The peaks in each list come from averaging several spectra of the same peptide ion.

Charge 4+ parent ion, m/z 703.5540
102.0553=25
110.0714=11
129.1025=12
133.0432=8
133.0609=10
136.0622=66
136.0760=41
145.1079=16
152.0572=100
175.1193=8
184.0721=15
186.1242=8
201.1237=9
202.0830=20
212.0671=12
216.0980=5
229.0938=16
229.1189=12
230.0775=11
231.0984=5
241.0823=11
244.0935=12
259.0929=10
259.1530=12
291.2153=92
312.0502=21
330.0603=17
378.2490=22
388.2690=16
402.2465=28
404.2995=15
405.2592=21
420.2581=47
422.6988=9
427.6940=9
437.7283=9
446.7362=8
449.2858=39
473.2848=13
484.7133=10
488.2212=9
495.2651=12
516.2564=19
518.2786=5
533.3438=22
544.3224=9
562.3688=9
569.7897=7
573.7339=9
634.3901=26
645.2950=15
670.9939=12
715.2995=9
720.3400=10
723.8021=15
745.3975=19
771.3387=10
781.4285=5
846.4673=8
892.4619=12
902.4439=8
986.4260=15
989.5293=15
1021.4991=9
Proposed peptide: [+144.1021]-NQEEGS[+79.9663]TNC[+57.0215]SNVVEEEM[+15.9949]TLEK[+144.1021]
Conf.: likely, 75%
Other contenders: [+144.1021]-NQEEGST[+79.9663]NC[+57.0215]SNVVEEEM[+15.9949]TLEK[+144.1021] [long shot, 20%]
Fragment ions (best match):
102.0553=25 = immonium E
110.0714=11 = n/a
129.1025=12 = n/a
133.0432=8 = immonium C(cam)
133.0609=10 = n/a
136.0622=66 = n/a
136.0760=41 = n/a
145.1079=16 = intact tag
152.0572=100 = n/a
175.1193=8 = n/a
184.0721=15 = n/a
186.1242=8 = n/a
201.1237=9 = n/a
202.0830=20 = n/a
212.0671=12 = n/a
216.0980=5 = n/a
229.0938=16 = n/a
229.1189=12 = n/a
230.0775=11 = n/a
231.0984=5 = n/a
241.0823=11 = n/a
244.0935=12 = n/a
259.0929=10 = n/a
259.1530=12 = b1
291.2153=92 = y1
312.0502=21 = n/a
330.0603=17 = n/a
378.2490=22 = n/a
388.2690=16 = n/a
402.2465=28 = y2-H2O
404.2995=15 = n/a
405.2592=21 = n/a
420.2581=47 = y2
422.6988=9 = n/a
427.6940=9 = n/a
437.7283=9 = n/a
446.7362=8 = y6-H2O^2+
449.2858=39 = n/a
473.2848=13 = n/a
484.7133=10 = n/a
488.2212=9 = n/a
495.2651=12 = n/a
516.2564=19 = b3
518.2786=5 = n/a
533.3438=22 = y3
544.3224=9 = n/a
562.3688=9 = n/a
569.7897=7 = n/a
573.7339=9 = n/a
634.3901=26 = y4
645.2950=15 = b4
670.9939=12 = n/a
715.2995=9 = n/a
720.3400=10 = n/a
723.8021=15 = n/a
745.3975=19 = n/a
771.3387=10 = b6-H3PO4
781.4285=5 = y5
846.4673=8 = y6-CH4SO
892.4619=12 = y6-H2O
902.4439=8 = n/a
986.4260=15 = b8-H3PO4
989.5293=15 = n/a
1021.4991=9 = y7-H2O

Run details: The biological source of the sample is Plasmodium falciparum. MS/MS fragmentation: HCD.